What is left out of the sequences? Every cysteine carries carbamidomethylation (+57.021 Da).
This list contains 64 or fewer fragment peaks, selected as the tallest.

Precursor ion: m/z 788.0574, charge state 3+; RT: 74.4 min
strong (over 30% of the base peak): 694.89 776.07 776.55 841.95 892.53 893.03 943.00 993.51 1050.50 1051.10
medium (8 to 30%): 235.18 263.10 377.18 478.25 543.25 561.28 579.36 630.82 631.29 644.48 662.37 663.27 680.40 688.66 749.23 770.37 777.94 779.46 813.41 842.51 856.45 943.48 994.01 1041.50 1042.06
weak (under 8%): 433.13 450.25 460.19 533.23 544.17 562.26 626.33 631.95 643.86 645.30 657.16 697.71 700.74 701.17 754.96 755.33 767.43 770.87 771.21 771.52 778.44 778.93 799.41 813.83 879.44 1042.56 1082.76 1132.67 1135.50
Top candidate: VYNTTTGACQAILIGHEGEISK
Match confidence: 99%
Chemical formula: C101H164N28O35S; Calculated monoisotopic mass: 2361.1635 Da; Error: -5.5 ppm; Cleavages seen: 12 of 21; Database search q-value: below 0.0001; Source protein: Dynein assembly factor with WD repeat domains 1 (AB1Y20_016701, A0AB34IC54)
Fragment assignments: y5 (533.23), y6 (662.37), y7 (799.41), y8 (856.45), y10 (1082.76), y14(2+) (777.94), y15(2+) (813.41), y16(2+) (841.95), y17(2+) (892.53), y18(2+) (943.00), y19(2+) (993.51), y20(2+) (1050.50), b2 (263.10), b3 (377.18), b4 (478.25), b5 (579.36), b6 (680.40), y20-H2O(2+) (1041.50), b5-H2O (561.28), a2 (235.18), a4 (450.25), y6 isotope (663.27)

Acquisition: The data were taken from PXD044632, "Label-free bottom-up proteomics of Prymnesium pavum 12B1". The sample material stems from Prymnesium parvum. Sample conditions: strain: 12B1; material: lyophilized cell pellet; extract: tryptic peptides (urea/SDS lysate). Enzyme: trypsin. The instrument was Orbitrap Fusion, and the fragmentation method was CID. Fragments were measured at unit resolution, so match them within 0.5 m/z.